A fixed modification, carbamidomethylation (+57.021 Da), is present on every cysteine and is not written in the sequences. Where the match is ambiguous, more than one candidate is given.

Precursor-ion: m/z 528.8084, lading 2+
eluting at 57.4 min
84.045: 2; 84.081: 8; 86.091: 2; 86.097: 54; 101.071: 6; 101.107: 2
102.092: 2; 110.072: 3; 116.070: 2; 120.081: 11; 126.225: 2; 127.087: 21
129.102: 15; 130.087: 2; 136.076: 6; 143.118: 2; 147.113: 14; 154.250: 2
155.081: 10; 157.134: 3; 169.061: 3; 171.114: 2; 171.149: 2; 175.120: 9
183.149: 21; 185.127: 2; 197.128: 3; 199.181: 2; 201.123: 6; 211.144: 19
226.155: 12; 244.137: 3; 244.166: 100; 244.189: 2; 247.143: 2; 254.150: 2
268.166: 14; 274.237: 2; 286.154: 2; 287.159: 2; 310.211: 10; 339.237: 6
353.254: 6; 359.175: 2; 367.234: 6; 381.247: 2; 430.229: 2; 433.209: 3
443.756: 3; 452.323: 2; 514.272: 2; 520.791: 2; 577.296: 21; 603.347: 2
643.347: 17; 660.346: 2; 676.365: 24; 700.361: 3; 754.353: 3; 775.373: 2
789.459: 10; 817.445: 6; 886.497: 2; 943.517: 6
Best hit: LGPLVFADPK (confidence 99%)
Calculated monoisotopic mass: 1055.6015 Da
Precursor error: +0.7 ppm
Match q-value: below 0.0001
What each peak is:
ion	m/z
imm(K-17)	84.081
imm(L/I)	86.097
imm(K)	101.107
imm(F)	120.081
int(GP-28)	127.087
y(1)-18	129.102
y(1)-17	130.087
a(2)	143.118
y(1)	147.113
int(GP)	155.081
b(2)	171.114
int(PL-28)	183.149
int(PL)	211.144
y(2)-18	226.155
y(2)	244.166
int(VF)	247.143
b(3)	268.166
int(PLV)	310.211
a(4)	353.254
int(GPLV)	367.234
b(4)	381.247
y(4)	430.229
int(VFAD)	433.209
y(8)^2+	443.756
y(5)	577.296
int(PLVFAD)	643.347
y(6)	676.365
y(7)	789.459
y(8)	886.497
y(9)	943.517

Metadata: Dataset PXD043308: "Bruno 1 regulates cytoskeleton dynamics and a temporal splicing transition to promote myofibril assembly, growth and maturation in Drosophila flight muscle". Material from Drosophila melanogaster was analysed. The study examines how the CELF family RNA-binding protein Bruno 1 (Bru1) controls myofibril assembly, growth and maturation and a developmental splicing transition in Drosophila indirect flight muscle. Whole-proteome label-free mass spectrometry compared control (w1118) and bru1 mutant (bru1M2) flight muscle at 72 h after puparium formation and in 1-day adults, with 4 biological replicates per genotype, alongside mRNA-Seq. Sample conditions: material: flight muscle. Cleaved with trypsin. Data were collected with HCD fragmentation on Q Exactive HF.